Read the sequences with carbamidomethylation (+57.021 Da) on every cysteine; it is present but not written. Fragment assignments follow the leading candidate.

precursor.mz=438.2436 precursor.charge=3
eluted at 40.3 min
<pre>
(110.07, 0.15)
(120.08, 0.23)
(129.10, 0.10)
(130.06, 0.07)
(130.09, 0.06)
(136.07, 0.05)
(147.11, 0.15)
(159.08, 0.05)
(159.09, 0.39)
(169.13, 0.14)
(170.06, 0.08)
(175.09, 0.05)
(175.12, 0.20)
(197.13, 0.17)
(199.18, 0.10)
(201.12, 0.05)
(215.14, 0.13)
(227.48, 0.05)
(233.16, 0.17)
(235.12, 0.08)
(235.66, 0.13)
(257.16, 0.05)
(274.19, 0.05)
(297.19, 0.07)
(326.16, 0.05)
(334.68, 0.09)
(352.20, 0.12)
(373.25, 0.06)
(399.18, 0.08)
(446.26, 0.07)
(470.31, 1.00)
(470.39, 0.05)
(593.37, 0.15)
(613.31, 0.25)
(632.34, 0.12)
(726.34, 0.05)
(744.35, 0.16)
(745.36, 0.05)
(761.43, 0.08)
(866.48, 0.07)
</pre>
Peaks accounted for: 175.12 y(1) +R; 274.19 y(2) +V; 373.25 y(3) +V; 470.31 y(4) +P; 235.66 y(4)²⁺; 215.14 b(2) +TL; 352.20 b(3) +H; 613.31 b(5) +FN; 744.35 b(6) +M; 257.16 y(2)-NH3; 197.13 b(2)-H2O; 726.34 b(6)-H2O; 399.18 internal-HFN; 110.07 immonium H; 120.08 immonium F
Assignment: TLHFNMVPVVR [99%]
Mods: none
Precursor error: -2.4 ppm
Explained intensity: 54%
Backbone bonds with an ion: 8 of 10
From protein: Mab-21 like 4 (MAB21L4, F1MZV6)
Position in protein: 191-201

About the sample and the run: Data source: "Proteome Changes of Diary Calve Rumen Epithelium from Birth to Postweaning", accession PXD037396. The sample was prepared from Bos taurus. Sample conditions: strain: Holstein; material: rumen epithelium. Enzyme: trypsin. Spectra were recorded on Q Exactive HF using HCD fragmentation.